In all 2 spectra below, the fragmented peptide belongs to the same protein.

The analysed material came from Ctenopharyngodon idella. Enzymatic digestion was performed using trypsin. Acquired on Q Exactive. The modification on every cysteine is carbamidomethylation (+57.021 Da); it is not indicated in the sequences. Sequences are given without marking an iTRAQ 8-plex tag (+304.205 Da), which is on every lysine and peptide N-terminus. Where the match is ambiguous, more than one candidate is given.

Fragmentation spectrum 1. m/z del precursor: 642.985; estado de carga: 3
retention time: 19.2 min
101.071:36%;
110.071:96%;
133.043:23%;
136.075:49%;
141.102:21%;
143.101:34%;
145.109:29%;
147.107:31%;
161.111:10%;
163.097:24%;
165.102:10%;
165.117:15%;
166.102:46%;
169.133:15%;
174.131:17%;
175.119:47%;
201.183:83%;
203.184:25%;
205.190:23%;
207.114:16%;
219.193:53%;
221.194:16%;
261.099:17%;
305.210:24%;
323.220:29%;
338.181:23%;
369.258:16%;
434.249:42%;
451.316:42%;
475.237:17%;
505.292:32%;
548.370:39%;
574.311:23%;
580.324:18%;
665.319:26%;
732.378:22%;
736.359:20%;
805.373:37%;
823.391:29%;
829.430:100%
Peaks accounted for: 175.12 [y1 +R]; 338.18 [y2 +Y]; 475.24 [y3 +H]; 732.38 [y6 +GSI]; 829.43 [y7 +P]; 505.29 [b2 +EA]; 665.32 [b3 +C]; 736.36 [b4 +A]; 823.39 [b5 +S]; 805.37 [b5-H2O]; 101.07 [Imm-Q]; 110.07 [Imm-H]; 133.04 [Imm-C(cam)]; 136.08 [Imm-Y]; 305.21 [whole tag]
Top candidate: EACASFQPGSIHYR, 99%

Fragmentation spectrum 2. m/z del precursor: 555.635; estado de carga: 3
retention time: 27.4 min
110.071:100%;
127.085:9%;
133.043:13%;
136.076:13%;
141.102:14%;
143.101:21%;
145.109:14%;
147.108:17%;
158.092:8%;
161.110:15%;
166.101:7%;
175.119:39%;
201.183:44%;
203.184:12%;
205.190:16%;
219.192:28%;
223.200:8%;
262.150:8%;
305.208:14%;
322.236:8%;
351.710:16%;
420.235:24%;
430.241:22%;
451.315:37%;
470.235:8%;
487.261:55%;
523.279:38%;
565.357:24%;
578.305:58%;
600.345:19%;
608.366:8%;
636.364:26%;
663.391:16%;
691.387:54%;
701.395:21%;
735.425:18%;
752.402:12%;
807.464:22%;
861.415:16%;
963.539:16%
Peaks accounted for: 175.12 [y1 +R]; 262.15 [y2 +S]; 430.24 [y4 +PA]; 487.26 [y5 +G]; 600.35 [y6 +I]; 701.40 [y7 +T]; 861.42 [y8 +C]; 420.24 [b1 +N(deam)]; 578.31 [b3 +TG]; 691.39 [b4 +I]; 158.09 [y1-NH3]; 470.24 [y5-NH3]; 133.04 [Imm-C(cam)]
Top candidate: N(deam)TGIICTIGPASR, 99%

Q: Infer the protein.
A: Pyruvate kinase (PK-like, A0A126FC30).

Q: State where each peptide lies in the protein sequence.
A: NTGIICTIGPASR (45-57), EACASFQPGSIHYR (94-107).

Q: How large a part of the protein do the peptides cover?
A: That is 27 of 532 residues, so 5%.